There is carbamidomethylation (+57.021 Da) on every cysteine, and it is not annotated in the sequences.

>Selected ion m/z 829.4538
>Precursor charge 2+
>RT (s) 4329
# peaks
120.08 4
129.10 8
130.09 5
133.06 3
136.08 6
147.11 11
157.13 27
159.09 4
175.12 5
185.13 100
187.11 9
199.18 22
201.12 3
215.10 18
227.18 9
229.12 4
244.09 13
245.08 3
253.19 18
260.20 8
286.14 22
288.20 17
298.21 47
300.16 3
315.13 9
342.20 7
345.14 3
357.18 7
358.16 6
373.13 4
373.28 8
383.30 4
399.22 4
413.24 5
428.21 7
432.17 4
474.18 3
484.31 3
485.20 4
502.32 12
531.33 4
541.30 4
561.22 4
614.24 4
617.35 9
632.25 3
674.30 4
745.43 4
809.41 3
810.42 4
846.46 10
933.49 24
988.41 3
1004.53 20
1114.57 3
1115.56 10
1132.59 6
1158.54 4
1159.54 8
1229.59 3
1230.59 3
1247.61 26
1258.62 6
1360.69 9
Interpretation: IALIDQASTQDELLK
Match confidence: very high
Modified residues: none | Formula: C72H124N18O26 | Monoisotopic mass: 1656.8934 Da | Mass error: -0.2 ppm | Backbone bonds with an ion: 12 of 14 | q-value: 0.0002 | From protein: Uncharacterized protein (TDE_2596, Q73JH9) | Organism: Treponema denticola
Fragment matches: [(147.11, "y1"), (260.20, "y2"), (373.28, "y3"), (502.32, "y4"), (617.35, "y5"), (846.46, "y7"), (933.49, "y8"), (1004.53, "y9"), (1132.59, "y10"), (1247.61, "y11"), (1360.69, "y12"), (185.13, "b2"), (298.21, "b3"), (129.10, "y1-H2O"), (130.09, "y1-NH3"), (484.31, "y4-H2O"), (1114.57, "y10-H2O"), (1115.56, "y10-NH3"), (1229.59, "y11-H2O"), (1230.59, "y11-NH3"), (157.13, "a2"), (199.18, "int(LI-CO)"), (201.12, "int(ID-CO)"), (227.18, "int(LI)"), (229.12, "int(ID)"), (244.09, "int(DQ)"), (245.08, "int(DE)"), (315.13, "int(DQA)"), (342.20, "int(LID)"), (345.14, "int(TQD)"), (357.18, "int(IDQ)"), (358.16, "int(DEL)"), (373.13, "int(QDE)"), (413.24, "int(ALID)"), (428.21, "int(IDQA)"), (432.17, "int(STQD)"), (474.18, "int(TQDE)")]
Probable second peptide in the scan: DVALVSFDYDKDLR, 2+, precursor 828.42. Ions: y1 175.12, b2 215.10, b3 286.14, y2 288.20, b4 399.22, y4 531.33, y6 809.41, y9 1158.54

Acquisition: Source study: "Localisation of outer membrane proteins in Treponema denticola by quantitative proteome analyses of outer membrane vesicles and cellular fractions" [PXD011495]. Sample source (organism): Treponema denticola ATCC 35405. Sample details: strain: ATCC 35405. The enzyme used for digestion was trypsin. Acquired on Q Exactive.